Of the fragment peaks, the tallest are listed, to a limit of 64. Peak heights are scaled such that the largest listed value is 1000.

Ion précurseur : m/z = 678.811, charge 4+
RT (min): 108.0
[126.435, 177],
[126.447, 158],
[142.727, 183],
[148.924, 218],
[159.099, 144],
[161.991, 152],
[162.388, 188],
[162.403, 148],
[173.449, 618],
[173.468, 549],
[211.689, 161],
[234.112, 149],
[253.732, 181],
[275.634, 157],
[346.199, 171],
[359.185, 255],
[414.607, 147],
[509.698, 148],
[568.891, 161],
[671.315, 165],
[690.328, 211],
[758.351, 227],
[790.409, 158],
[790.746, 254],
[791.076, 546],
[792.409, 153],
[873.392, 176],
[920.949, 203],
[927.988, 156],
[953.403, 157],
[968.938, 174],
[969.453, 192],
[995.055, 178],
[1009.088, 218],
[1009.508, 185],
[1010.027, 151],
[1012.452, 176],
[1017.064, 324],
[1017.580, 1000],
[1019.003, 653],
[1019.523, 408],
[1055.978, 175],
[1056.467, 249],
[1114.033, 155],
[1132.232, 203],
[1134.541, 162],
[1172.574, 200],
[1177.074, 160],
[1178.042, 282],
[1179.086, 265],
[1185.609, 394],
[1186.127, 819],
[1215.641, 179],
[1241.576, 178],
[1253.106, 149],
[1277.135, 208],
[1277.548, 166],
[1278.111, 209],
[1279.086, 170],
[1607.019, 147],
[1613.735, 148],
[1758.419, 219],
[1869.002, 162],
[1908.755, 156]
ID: TDRGSHSDLWSSSSSLESSSFPMPK
Certainty: probable
Protein match: Protein KIBRA (Wwc1, Q5SXA9)
Position in protein: 251-275
Species: Mus musculus
Order not fixed by the main ion series: T1-D2, R3-H6, L9-S18, F21-P22, M23-K25
Marked peaks: c2 234.11, z3 359.19, c6 671.32, z6 690.33, c7 758.35, c8 873.39, z17++ 920.95, c18++ 968.94, c19++ 1012.45, c20++ 1055.98, c22++ 1178.04

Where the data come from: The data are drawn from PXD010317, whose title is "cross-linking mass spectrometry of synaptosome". Material from Mus musculus was analysed. The sample: run type: fraction series; strain: C57BL/6; material: cerebellum; extract: synaptosome fraction; treatment: DSSO cross-linking; fraction: SCX fraction 19. The protease used was trypsin. Instrument = LTQ Orbitrap Elite; fragmentation = ETD.